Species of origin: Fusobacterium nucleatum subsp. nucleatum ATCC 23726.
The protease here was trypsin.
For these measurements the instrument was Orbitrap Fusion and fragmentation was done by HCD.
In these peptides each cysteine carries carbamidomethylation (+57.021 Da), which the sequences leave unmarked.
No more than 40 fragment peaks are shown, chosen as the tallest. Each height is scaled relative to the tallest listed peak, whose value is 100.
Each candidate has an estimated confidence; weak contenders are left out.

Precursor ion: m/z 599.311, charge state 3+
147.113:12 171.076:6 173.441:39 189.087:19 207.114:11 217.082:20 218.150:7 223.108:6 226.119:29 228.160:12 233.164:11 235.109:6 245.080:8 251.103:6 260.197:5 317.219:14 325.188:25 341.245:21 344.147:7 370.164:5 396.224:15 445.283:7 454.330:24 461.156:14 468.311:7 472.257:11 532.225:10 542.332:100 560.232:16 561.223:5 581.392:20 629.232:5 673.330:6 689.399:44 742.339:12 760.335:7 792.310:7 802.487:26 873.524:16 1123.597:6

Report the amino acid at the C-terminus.
K, that is, lysine.

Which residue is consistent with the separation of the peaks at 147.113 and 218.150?
The separation is 71.037, consistent with alanine (A) at residue mass 71.037.

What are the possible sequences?
SEEDVLSYALFPQVAK, 99%

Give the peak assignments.
147.113: y1; 189.087: a2; 207.114: YA-CO internal; 217.082: b2; 218.150: y2; 223.108: SY-CO internal; 226.119: PQ internal; 235.109: YA internal; 245.080: ED internal; 251.103: SY internal; 317.219: y3; 325.188: PQV internal; 344.147: EDV internal; 396.224: PQVA internal; 445.283: y4; 461.156: b4; 472.257: FPQV internal; 542.332: y5; 689.399: y6; 742.339: b7-H2O; 760.335: b7; 802.487: y7; 873.524: y8; 1123.597: y10

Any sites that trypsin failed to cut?
None present.

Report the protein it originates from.
HMGL-like protein (oadA, D5RB19), residues 423 to 438.

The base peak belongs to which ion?
m/z 542.332 = y5; the last 5 residues (PQVAK), charge 1+.